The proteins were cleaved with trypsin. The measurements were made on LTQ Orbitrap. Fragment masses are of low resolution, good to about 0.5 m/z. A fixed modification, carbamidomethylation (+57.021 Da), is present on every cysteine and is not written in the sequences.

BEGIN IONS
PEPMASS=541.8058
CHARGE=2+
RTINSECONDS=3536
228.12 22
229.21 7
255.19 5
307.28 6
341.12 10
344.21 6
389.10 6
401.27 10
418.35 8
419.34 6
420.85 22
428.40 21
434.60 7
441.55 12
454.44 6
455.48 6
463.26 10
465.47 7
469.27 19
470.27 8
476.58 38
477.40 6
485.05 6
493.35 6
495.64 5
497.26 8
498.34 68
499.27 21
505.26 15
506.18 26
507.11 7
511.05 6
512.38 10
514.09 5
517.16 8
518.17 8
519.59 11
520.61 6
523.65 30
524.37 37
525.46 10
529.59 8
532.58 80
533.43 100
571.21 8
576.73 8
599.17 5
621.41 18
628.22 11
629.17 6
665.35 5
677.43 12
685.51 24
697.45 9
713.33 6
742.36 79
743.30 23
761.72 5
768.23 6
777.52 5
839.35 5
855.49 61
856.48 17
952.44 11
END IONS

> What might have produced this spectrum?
{"LNIGGGGLGYR(+6.02)": "very high"}

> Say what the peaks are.
532.58 prec-H2O^2, 742.36 y8, 855.49 y9, 685.51 y7, 743.30 y8 13C, 228.12 b2, 428.40 y9^2, 856.48 y9 13C, 952.44 y10-NH3, 628.22 y6, 341.12 b3, 512.38 b6, 401.27 y3, 571.21 y5, 497.26 y4-NH3, 344.21 y2, 665.35 b8-NH3